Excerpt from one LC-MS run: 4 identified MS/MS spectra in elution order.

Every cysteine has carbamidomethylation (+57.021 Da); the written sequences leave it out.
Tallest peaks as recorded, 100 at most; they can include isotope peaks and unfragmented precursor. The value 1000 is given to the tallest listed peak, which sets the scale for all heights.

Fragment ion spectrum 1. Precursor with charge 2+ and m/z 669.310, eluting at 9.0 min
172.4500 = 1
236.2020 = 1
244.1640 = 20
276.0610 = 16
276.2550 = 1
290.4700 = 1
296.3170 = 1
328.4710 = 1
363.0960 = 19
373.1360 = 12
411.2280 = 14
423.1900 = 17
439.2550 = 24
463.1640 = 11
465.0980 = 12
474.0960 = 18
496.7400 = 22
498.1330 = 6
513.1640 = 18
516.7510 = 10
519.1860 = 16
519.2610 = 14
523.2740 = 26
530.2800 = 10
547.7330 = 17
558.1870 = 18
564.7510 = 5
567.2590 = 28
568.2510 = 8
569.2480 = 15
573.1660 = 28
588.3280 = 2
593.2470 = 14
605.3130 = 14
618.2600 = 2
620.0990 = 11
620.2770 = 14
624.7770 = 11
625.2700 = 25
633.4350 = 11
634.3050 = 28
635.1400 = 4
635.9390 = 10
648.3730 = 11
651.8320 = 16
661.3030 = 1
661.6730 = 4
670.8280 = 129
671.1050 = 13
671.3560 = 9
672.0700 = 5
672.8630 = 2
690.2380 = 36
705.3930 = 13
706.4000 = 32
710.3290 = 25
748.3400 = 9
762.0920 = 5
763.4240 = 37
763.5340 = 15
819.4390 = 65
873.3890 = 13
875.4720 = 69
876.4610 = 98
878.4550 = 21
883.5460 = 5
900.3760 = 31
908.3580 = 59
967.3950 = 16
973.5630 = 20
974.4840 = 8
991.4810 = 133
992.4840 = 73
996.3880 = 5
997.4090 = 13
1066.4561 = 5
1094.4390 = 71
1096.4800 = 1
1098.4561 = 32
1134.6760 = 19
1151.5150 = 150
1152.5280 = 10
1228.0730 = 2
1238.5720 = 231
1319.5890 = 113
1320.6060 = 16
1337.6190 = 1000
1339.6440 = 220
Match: VSCDGGGGPLGHPK
Match probability: 0.99
Peak annotations: y2 +PK = 244.1640; y6 = 648.3730; y7 +G = 705.3930; y9 +GG = 819.4390; y10 +G = 876.4610; y11 +D = 991.4810; y12 +C = 1151.5150; y13 +S = 1238.5720; b5 = 519.1860; b8 +GGG = 690.2380; b10 +PL = 900.3760; b12 +GH = 1094.4390; b12^2 = 547.7330; y12-H2O^2 = 567.2590; b6-H2O = 558.1870; a12 = 1066.4561; precursor = 1337.6190; int(SCD) = 363.0960; y11+i = 992.4840; y12+i = 1152.5280

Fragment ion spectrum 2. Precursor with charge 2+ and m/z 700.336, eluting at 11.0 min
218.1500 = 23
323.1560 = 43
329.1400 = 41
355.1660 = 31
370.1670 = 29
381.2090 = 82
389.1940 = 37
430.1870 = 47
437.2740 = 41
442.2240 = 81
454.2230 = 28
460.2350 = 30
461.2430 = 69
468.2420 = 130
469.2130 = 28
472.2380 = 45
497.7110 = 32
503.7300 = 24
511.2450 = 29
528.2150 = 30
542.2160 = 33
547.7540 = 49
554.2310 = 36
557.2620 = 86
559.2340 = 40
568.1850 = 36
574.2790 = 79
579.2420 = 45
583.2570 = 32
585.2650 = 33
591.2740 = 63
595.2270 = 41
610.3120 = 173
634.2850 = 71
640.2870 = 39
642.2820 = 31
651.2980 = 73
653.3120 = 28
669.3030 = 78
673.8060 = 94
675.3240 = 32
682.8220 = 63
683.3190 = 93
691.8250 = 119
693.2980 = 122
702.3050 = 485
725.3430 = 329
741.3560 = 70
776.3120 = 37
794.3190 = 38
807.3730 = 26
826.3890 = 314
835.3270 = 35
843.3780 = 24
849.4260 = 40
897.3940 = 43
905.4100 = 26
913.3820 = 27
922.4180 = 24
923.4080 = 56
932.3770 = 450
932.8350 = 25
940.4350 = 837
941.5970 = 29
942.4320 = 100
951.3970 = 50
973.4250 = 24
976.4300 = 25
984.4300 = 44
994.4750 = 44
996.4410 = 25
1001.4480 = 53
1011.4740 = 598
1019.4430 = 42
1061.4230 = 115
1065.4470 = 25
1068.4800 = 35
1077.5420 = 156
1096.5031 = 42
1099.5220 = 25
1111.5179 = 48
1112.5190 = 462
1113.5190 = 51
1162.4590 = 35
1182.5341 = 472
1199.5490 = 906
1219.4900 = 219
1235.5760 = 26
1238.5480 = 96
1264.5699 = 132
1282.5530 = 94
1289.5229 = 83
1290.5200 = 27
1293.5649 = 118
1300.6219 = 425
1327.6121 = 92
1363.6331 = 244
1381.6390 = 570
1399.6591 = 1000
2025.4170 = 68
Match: VTSTANTDAASYAK
Match probability: 0.99
Peak annotations: y2 +AK = 218.1500; y3 +Y = 381.2090; y4 +S = 468.2420; y6 +AA = 610.3120; y7 +D = 725.3430; y8 +T = 826.3890; y9 +N = 940.4350; y10 +A = 1011.4740; y11 +T = 1112.5190; y12 +S = 1199.5490; y13 +T = 1300.6219; b4 = 389.1940; b5 +A = 460.2350; b6 +N = 574.2790; b7 +T = 675.3240; b11 = 1019.4430; b12 +Y = 1182.5341; y9-H2O = 922.4180; y9-NH3 = 923.4080; y11-H2O^2 = 547.7540; y12-H2O^2 = 591.2740; y13-NH3^2 = 642.2820; b5-H2O = 442.2240; b6-NH3 = 557.2620; b9-H2O = 843.3780; b11-H2O = 1001.4480; b13-H2O = 1235.5760; precursor-NH3^2 = 691.8250; precursor = 1399.6591; y11+i = 1113.5190

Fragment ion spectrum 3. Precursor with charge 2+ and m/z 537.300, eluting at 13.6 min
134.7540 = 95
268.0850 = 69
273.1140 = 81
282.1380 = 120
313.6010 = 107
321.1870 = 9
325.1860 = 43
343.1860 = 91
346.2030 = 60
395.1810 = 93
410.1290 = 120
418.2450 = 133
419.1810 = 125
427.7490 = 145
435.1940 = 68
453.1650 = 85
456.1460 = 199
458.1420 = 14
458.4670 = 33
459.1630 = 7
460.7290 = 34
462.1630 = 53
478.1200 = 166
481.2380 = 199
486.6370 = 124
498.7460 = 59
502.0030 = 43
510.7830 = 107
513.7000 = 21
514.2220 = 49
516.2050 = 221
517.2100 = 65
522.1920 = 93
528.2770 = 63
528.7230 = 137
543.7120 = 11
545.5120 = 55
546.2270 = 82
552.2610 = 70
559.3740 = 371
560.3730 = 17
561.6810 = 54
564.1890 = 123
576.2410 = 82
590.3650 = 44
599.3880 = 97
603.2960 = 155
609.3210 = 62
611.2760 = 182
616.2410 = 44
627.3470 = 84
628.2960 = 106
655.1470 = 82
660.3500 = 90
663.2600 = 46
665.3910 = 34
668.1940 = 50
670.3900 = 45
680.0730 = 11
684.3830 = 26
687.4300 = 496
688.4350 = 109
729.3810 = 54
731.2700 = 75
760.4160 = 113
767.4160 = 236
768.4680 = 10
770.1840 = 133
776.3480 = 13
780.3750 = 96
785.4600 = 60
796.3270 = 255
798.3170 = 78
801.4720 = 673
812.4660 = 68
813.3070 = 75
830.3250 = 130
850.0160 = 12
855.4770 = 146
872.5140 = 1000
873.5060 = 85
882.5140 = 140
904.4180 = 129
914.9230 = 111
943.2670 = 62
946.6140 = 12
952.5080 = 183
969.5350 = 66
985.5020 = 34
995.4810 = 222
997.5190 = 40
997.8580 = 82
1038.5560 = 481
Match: SNANGALTVVK
Match probability: 0.90
Peak annotations: y5 = 559.3740; y7 +GA = 687.4300; y8 +N = 801.4720; y9 +A = 872.5140; b3 +SNA = 273.1140; b7 = 628.2960; y9-NH3 = 855.4770; y9-H2O^2 = 427.7490; b7-NH3 = 611.2760; y5+i = 560.3730; y7+i = 688.4350

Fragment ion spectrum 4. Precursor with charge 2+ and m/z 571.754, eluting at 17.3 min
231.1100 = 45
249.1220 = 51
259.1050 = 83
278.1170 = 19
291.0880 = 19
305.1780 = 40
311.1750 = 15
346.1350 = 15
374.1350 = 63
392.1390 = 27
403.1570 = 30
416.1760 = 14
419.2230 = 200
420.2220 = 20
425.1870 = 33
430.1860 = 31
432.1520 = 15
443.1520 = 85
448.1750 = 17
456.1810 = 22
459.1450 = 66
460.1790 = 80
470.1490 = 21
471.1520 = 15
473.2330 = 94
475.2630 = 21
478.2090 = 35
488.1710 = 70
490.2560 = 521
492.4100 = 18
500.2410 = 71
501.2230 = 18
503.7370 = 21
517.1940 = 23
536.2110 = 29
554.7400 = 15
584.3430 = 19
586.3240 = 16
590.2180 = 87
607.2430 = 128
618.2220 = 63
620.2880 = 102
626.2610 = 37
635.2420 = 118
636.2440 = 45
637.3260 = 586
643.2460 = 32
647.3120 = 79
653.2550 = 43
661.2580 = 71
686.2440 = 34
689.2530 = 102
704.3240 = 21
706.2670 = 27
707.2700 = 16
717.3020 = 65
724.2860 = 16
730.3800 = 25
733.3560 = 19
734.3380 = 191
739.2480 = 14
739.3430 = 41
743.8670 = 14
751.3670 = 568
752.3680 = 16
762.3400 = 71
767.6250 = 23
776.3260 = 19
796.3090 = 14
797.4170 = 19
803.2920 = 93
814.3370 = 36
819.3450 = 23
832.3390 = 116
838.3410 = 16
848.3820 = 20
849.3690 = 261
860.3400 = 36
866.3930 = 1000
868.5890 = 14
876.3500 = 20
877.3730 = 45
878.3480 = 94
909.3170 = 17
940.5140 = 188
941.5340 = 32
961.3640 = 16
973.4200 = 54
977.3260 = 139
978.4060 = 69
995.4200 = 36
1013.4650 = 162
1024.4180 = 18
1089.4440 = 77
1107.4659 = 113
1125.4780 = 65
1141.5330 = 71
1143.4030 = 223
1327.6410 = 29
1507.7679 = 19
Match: EFDNFANGTK
Match probability: 0.99
Peak annotations: y3 +GTK = 305.1780; y4 +N = 419.2230; y5 +A = 490.2560; y6 +F = 637.3260; y7 +N = 751.3670; y8 +D = 866.3930; y9 +F = 1013.4650; b3 +EFD = 392.1390; b5 +NF = 653.2550; b6 +A = 724.2860; b7 +N = 838.3410; y5-NH3 = 473.2330; y6-NH3 = 620.2880; y7-H2O = 733.3560; y7-NH3 = 734.3380; y8-H2O = 848.3820; y8-NH3 = 849.3690; y8-NH3^2 = 425.1870; b2-H2O = 259.1050; b3-H2O = 374.1350; b4-H2O = 488.1710; b5-H2O = 635.2420; b6-H2O = 706.2670; b9-H2O = 978.4060; a2 = 249.1220; b5-H2O+i = 636.2440; b6-H2O+i = 707.2700; y7+i = 752.3680

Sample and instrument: The material is from Periconia digitata. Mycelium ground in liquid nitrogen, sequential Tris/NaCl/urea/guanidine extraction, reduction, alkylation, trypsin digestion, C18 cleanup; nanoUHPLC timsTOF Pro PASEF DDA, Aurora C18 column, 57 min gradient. Conditions of this sample: strain: Y3 (CNCM I-4278); material: mycelium. Cleavage enzyme: trypsin. Mass spectrometer: timsTOF Pro.